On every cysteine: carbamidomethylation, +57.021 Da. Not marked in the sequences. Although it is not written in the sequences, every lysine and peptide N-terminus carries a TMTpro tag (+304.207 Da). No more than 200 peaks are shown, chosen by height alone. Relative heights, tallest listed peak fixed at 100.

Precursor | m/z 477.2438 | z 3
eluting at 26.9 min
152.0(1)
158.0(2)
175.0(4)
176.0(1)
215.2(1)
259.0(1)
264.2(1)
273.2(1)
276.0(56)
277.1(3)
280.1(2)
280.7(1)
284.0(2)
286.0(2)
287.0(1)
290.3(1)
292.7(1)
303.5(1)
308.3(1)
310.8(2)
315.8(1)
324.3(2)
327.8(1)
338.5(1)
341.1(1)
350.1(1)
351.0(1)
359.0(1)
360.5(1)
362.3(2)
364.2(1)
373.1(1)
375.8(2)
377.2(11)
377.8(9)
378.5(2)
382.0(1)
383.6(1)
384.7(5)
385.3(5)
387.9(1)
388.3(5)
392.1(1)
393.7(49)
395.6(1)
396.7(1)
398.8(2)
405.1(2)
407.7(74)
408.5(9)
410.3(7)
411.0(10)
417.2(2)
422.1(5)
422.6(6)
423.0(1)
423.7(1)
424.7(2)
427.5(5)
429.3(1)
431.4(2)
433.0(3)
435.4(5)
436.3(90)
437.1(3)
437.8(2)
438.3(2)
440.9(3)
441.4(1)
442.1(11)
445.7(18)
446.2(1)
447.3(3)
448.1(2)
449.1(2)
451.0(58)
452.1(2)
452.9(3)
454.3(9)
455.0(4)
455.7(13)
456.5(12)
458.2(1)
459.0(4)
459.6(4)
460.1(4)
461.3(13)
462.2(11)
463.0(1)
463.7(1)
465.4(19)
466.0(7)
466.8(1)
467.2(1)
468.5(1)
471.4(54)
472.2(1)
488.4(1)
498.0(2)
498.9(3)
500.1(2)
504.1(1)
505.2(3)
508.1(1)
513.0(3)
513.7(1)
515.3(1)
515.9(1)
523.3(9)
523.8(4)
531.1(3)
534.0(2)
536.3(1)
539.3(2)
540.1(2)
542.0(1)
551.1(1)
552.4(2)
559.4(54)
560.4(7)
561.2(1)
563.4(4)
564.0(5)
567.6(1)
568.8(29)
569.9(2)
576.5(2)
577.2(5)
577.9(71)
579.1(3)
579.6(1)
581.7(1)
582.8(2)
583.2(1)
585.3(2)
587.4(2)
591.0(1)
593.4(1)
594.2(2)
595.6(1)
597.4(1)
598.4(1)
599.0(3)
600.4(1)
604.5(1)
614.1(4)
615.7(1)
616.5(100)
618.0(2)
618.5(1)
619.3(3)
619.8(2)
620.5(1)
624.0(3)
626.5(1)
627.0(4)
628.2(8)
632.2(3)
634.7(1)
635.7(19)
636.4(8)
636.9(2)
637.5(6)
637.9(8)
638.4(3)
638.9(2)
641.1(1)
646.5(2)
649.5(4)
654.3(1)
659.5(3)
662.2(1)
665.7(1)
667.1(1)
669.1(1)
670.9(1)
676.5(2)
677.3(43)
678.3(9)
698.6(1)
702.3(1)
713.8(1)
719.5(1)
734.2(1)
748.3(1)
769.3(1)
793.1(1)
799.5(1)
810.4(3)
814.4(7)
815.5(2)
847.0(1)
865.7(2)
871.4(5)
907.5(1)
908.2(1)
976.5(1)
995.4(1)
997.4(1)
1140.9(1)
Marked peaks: 175.0 y1, 276.0 y2, 559.4 y5, 280.1 y5++, 616.5 y6, 377.2 y7++, 810.4 y8, 454.3 y9++, 523.3 b2, 677.3 b4, 814.4 b5, 407.7 b5++, 871.4 b6, 577.9 b9++, 628.2 b10++, 568.8 b9-H2O++, 436.3 b1 or b6++, 471.4 p-H2O+++, 560.4 y5 isotope, 678.3 b4 isotope, 815.5 b5 isotope
First choice: MSPGHGPGETR [very high]
Modifications: only the fixed ones
Formula: C53[13C]7H97N17[15N]2O19S
Explained intensity: 53%
Protein match: Band 4.1-like protein 2 (Epb41l2, O70318)
Organism: Mus musculus
Stretches of unproven order: M1-S2, P7-E9

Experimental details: organism=Mus musculus. Recorded for this sample: material: retina; mixed conditions: nine mouse strains at 4, 12 and 18 months, both sexes, plus pooled carrier channel. Digestion enzyme: trypsin. Note that the data were acquired on Orbitrap Eclipse with CID fragmentation. Fragment masses are of low resolution, good to about 0.5 m/z.